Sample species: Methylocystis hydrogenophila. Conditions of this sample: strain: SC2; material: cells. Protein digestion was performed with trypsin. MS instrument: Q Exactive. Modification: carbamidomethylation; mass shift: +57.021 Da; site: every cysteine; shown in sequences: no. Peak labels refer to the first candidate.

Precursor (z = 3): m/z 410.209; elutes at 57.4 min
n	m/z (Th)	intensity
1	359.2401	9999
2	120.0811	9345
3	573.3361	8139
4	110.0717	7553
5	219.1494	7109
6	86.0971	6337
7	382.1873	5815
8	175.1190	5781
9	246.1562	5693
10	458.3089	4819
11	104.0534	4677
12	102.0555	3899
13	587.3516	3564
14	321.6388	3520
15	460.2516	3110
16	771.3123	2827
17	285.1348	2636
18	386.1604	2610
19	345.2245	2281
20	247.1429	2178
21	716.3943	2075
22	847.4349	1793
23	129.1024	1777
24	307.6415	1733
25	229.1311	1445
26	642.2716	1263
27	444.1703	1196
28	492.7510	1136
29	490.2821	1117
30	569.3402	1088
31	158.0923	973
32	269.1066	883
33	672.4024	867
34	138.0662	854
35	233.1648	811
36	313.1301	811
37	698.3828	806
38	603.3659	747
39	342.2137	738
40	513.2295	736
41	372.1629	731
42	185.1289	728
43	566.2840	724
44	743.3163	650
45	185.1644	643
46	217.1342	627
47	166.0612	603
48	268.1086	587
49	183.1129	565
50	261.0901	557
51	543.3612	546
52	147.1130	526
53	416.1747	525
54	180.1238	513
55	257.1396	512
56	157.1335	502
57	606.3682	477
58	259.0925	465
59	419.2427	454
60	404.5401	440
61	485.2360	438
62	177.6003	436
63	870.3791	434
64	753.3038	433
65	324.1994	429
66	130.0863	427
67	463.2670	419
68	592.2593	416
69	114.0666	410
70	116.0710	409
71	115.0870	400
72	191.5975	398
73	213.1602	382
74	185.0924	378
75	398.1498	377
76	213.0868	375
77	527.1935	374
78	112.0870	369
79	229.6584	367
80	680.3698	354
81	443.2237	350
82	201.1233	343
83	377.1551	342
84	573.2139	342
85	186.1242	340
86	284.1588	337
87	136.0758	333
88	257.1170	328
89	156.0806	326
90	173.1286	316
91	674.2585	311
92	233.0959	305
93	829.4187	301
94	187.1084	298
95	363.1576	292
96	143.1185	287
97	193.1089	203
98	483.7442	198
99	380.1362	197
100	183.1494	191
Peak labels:
* 175.1190 = y1
* 246.1562 = y2
* 359.2401 = y3
* 180.1238 = y3++
* 458.3089 = y4
* 229.6584 = y4++
* 587.3516 = y5
* 716.3943 = y6
* 847.4349 = y7
* 492.7510 = y8++
* 566.2840 = y9++
* 382.1873 = b3
* 191.5975 = b3++
* 513.2295 = b4
* 257.1170 = b4++
* 642.2716 = b5
* 321.6388 = b5++
* 771.3123 = b6
* 386.1604 = b6++
* 870.3791 = b7
* 158.0923 = y1-NH3
* 229.1311 = y2-NH3
* 342.2137 = y3-NH3
* 569.3402 = y5-H2O
* 698.3828 = y6-H2O
* 829.4187 = y7-H2O
* 483.7442 = y8-H2O++
* 753.3038 = b6-H2O
* 377.1551 = b6-H2O++
* 217.1342 = a2
* 485.2360 = a4
* 743.3163 = a6
* 157.1335 = int LA-CO
* 185.1289 = int LA
* 185.1644 = int VL-CO
* 213.1602 = int VL
* 233.0959 = int ME-CO
* 257.1396 = int FH-CO
* 259.0925 = int EE
* 261.0901 = int ME
* 269.1066 = int HM
* 285.1348 = int FH
* 380.1362 = int HME-H2O
* 398.1498 = int HME
* 416.1747 = int FHM
* 527.1935 = int HMEE
* 86.0971 = L/I immonium
* 102.0555 = E immonium
* 104.0534 = M immonium
* 110.0717 = H immonium
* 112.0870 = R-NH3 immonium
* 120.0811 = F immonium
Match: PFHMEEVLAR (99%)
Modified residues: none
Explained intensity: 69%
Backbone bonds with an ion: 9 of 9
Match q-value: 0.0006
Observed mass: 1227.605 Da
Residues whose order the peaks leave open: none